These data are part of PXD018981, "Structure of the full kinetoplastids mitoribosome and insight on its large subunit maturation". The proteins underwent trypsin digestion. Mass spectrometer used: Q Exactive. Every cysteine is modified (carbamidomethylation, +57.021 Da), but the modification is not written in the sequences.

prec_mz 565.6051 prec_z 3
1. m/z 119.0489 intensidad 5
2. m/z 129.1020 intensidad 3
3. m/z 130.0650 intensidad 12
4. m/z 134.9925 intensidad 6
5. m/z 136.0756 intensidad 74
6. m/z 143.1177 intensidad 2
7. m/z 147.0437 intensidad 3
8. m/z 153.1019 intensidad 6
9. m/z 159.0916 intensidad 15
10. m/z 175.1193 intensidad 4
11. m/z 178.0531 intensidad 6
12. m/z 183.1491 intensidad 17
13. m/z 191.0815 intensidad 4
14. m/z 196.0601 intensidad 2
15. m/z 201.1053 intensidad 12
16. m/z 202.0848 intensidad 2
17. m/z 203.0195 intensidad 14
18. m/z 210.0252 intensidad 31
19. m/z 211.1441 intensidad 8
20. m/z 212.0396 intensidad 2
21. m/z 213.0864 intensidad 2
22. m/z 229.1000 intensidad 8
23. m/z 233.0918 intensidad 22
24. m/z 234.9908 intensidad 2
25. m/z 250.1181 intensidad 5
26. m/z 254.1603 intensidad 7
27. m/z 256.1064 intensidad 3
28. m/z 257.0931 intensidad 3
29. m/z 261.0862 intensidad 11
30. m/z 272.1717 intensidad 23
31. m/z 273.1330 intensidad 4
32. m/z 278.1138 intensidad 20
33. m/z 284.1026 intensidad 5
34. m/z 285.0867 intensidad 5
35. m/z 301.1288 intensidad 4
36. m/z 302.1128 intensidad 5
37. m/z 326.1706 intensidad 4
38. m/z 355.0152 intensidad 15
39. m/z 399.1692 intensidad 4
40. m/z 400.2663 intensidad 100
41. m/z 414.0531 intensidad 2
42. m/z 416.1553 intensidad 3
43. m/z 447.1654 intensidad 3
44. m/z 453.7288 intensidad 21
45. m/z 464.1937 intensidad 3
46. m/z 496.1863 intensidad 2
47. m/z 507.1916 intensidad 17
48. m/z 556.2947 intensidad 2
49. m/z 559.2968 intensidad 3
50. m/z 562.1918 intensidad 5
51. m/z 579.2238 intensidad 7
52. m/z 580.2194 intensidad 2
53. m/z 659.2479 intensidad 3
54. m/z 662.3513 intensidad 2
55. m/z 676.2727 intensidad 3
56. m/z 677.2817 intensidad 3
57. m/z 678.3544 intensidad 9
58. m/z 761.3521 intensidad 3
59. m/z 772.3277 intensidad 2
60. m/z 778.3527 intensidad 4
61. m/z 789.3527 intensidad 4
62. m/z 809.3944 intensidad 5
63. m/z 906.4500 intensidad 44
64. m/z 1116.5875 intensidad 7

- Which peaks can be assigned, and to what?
  129.10 -> y1-H2O, 136.08 -> Imm-Y, 159.09 -> Imm-W, 183.15 -> internal PL-CO, 201.11 -> internal PM-CO, 211.14 -> internal PL, 213.09 -> internal DP, 229.10 -> internal PM, 250.12 -> a2, 254.16 -> internal PR, 261.09 -> b2-NH3, 273.13 -> internal NW-CO, 278.11 -> b2, 301.13 -> internal NW, 302.11 -> internal WD, 326.17 -> internal DPL, 399.17 -> internal WDP, 400.27 -> y3, 416.16 -> internal NWD, 447.17 -> b3-NH3, 453.73 -> y7 2+, 464.19 -> b3, 507.19 -> internal PMYD, 562.19 -> b4-NH3, 579.22 -> b4, 659.25 -> b5-NH3, 676.27 -> b5, 678.35 -> y5, 772.33 -> b6-NH3, 789.35 -> b6, 809.39 -> y6, 906.45 -> y7, 1116.59 -> y9

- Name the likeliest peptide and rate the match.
  YNWDPLPMYDPRK [99%]

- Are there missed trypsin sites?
  Yes: after R12 (1 in all).

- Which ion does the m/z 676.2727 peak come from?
  It is b5 at m/z 676.2727: the first 5 residues (YNWDP), charge 1+.

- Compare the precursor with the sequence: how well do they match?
  +0.7 ppm, based on a calculated m/z of 565.6047.